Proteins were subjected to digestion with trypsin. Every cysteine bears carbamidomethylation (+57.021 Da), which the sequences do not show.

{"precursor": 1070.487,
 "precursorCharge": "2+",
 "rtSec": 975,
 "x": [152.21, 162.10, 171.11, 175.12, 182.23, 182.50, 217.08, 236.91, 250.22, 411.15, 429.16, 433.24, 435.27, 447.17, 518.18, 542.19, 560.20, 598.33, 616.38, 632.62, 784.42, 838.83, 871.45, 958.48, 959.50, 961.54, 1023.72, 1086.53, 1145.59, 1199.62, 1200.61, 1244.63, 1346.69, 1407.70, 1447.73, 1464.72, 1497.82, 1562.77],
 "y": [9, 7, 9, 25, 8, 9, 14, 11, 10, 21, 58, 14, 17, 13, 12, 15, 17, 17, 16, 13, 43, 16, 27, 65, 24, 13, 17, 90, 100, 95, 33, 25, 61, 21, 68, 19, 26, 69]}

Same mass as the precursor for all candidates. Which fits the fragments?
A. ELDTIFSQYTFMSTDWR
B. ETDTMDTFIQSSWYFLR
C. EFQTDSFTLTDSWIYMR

Option B: ETDTMDTFIQSSWYFLR. Matched b and y ions per candidate: 1 for A, 12 for B and 1 for C.

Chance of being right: 99%
Peak labels:
ion	m/z
y1	175.12
y3	435.27
y4	598.33
y5	784.42
y6	871.45
y7	958.48
y8	1086.53
y9	1199.62
y10	1346.69
y11	1447.73
y12	1562.77
b4	447.17
b4-H2O	429.16
b5-H2O	560.20
int(TD)	217.08